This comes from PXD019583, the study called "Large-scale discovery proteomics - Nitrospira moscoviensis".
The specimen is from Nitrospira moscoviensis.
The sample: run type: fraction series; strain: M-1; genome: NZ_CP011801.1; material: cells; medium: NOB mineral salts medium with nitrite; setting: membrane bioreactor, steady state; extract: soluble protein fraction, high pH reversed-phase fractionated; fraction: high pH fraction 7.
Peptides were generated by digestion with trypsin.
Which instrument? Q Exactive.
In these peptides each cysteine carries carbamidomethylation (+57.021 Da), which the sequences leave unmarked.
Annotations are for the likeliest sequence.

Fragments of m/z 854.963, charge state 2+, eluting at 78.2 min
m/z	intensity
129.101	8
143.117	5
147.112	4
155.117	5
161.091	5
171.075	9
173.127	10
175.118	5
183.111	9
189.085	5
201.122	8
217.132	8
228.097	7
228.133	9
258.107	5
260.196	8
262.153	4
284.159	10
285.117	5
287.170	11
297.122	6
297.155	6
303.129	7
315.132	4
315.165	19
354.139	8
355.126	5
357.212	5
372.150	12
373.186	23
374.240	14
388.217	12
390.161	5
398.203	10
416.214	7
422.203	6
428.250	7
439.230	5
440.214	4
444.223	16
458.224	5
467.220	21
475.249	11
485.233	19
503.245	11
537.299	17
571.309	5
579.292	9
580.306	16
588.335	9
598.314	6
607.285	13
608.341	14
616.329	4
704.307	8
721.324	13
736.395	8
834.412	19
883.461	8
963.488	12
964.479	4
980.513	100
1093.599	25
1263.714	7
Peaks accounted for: 147.112 y_1 +K; 260.196 y_2 +L; 374.240 y_3 +N; 537.299 y_4 +Y; 608.341 y_5 +A; 736.395 y_6 +Q; 883.461 y_7 +F; 980.513 y_8 +P; 1093.599 y_9 +I; 1263.714 y_11 +GI; 201.122 b_2 +IS; 503.245 b_6; 616.329 b_7 +I; 129.101 y_1-H2O; 357.212 y_3-NH3; 963.488 y_8-NH3; 183.111 b_2-H2O; 284.159 b_3-H2O; 485.233 b_6-H2O; 598.314 b_7-H2O; 173.127 a_2; 475.249 a_6; 588.335 a_7; 161.091 int(ST-CO); 171.075 int(ST-H2O); 189.085 int(ST); 228.133 int(NL); 303.129 int(TSGG); 315.165 int(SGGI); 373.186 int(PFQ); 444.223 int(PFQA); 607.285 int(PFQAY); 721.324 int(PFQAYN)
Proposed peptide: ISTSGGIIPFQAYNLK
Probability: 0.99
Formula: C79H125N19O23; Matched intensity: 65%; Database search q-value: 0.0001; Source protein: Iron-sulfur cluster carrier protein (nubp, A0A0K2GGU8); Location: 111-126; Species: Nitrospira moscoviensis; Order taken from the database: I1-S2, T3-G5